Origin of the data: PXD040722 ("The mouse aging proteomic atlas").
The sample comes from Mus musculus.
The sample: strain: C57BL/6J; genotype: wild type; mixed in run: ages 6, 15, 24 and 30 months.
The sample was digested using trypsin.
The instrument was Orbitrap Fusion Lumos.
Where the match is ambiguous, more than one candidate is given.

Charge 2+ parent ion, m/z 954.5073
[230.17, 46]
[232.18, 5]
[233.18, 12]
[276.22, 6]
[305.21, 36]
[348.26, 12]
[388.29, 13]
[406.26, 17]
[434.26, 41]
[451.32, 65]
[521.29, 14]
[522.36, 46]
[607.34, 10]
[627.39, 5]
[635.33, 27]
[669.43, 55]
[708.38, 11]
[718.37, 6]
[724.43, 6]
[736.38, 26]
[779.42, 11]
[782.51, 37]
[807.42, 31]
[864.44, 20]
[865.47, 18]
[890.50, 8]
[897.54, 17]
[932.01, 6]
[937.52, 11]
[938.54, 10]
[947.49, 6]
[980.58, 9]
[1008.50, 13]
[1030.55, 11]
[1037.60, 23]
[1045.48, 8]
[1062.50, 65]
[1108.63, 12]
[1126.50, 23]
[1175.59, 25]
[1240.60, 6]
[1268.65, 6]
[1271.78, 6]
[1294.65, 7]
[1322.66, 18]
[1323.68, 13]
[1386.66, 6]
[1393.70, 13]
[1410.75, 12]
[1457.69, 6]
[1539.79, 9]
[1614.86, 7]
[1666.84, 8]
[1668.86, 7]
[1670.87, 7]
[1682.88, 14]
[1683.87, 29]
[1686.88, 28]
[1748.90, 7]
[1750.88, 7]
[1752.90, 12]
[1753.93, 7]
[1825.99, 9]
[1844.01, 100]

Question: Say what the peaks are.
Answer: 305.21 whole tag | 406.26 a1 | 434.26 b1 | 451.32 y1 | 521.29 b2 | 522.36 y2 | 607.34 a3 | 635.33 b3 | 669.43 y3 | 708.38 a4 | 718.37 b4-H2O | 736.38 b4 | 779.42 a5 | 782.51 y4 | 807.42 b5 | 864.44 b6 | 897.54 y5 | 980.58 y6-CH4SO | 1037.60 y7-CH4SO | 1062.50 b8-CH4SO | 1108.63 y8-CH4SO | 1126.50 b8 | 1175.59 b9-CH4SO | 1322.66 b10-CH4SO | 1386.66 b10 | 1393.70 b11-CH4SO | 1457.69 b11

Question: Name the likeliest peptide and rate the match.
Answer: (tmtpro)-ESNTAGM(ox)DIFAK(tmtpro) (confidence 99%)

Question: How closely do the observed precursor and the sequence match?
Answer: A theoretical m/z of 954.5051 puts the error at +2.4 ppm.